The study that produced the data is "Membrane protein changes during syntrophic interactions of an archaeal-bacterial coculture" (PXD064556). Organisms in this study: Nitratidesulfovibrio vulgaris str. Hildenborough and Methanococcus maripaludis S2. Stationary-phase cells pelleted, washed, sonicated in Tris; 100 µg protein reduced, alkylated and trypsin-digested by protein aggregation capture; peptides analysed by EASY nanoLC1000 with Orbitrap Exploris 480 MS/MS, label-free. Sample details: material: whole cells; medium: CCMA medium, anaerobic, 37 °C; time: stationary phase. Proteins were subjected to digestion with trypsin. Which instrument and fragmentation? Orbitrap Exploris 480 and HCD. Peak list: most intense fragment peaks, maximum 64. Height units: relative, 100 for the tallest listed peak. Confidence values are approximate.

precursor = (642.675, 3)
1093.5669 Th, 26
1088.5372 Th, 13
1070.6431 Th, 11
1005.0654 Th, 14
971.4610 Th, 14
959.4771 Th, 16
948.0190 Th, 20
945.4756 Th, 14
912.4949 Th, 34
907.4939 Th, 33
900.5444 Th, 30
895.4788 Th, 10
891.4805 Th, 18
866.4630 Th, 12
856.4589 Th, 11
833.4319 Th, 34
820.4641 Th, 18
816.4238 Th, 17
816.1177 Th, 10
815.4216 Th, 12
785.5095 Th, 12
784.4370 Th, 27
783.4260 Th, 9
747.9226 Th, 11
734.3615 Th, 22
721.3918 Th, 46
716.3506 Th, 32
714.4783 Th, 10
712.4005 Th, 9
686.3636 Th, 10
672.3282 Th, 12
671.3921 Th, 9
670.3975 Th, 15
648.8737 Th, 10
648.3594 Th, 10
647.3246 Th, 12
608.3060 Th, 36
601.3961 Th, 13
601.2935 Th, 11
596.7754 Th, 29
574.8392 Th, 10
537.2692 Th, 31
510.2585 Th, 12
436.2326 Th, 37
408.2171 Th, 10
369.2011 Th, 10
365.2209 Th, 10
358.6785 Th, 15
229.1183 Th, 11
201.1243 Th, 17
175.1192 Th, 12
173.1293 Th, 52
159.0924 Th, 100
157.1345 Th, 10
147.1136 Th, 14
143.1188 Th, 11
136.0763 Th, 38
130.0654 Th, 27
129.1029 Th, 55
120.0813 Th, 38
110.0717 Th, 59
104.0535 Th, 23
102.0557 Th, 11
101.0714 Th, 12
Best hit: HNALPNSVWSVLAGDAFK
Estimated confidence: very strong
Modifications: none
Chemical formula: C88H132N24O25
Matched intensity: 51%
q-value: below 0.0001
Protein: Amino acid ABC transporter, periplasmic-binding protein (DVU_0712, Q72E67)
Location: 296-313
Order not shown by the fragments: H1-L4, P5-N6, G14-D15, A16-F17
Identified fragments: 110.0717 = immonium H; 120.0813 = immonium F; 129.1029 = y1-H2O; 147.1136 = y1; 159.0924 = immonium W; 358.6785 = b7-H2O²⁺; 365.2209 = y3; 408.2171 = b8-H2O²⁺; 436.2326 = b4; 510.2585 = b9²⁺; 537.2692 = y5; 608.3060 = y6; 647.3246 = b6; 686.3636 = b13-H2O²⁺; 716.3506 = b7-H2O; 721.3918 = y7; 734.3615 = b7; 815.4216 = b8-H2O; 820.4641 = y8; 833.4319 = b8; 907.4939 = y9; 1088.5372 = b10-H2O; 1093.5669 = y10